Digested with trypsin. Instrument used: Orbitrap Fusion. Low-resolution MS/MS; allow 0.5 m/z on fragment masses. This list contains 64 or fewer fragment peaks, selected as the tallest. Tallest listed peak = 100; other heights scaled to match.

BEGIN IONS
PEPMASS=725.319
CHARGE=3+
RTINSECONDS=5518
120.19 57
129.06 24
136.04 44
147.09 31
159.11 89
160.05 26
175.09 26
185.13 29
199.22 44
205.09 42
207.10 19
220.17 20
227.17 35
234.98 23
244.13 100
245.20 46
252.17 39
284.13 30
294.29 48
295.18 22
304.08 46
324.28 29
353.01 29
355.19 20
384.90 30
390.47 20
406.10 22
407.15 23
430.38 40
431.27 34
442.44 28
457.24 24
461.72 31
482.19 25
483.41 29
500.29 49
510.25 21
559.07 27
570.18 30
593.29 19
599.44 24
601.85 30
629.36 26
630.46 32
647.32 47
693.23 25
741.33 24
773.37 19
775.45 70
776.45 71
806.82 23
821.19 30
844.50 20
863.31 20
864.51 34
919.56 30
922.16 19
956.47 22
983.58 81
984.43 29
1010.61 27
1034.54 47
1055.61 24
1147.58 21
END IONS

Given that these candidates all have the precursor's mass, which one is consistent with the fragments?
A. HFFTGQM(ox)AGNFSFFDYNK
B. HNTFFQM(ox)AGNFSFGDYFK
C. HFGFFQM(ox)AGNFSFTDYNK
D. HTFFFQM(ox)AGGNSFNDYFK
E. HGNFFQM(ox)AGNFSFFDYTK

Chosen: B (HNTFFQM(ox)AGNFSFGDYFK). Matched b and y fragment ions: 3 for A, 16 for B, 2 for C, 6 for D and 1 for E.

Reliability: 0.99
Explained peaks:
  776.45 y6
  775.45 b6
  120.19 immonium F
  500.29 b4
  294.29 y2
  647.32 b5
  136.04 immonium Y
  252.17 b2
  147.09 y1
  461.72 b7++
  324.28 b5++
  1010.61 y8
  629.36 y5
  482.19 b4-H2O
  129.06 y1-H2O
  457.24 y3
  863.31 y7
  773.37 b13++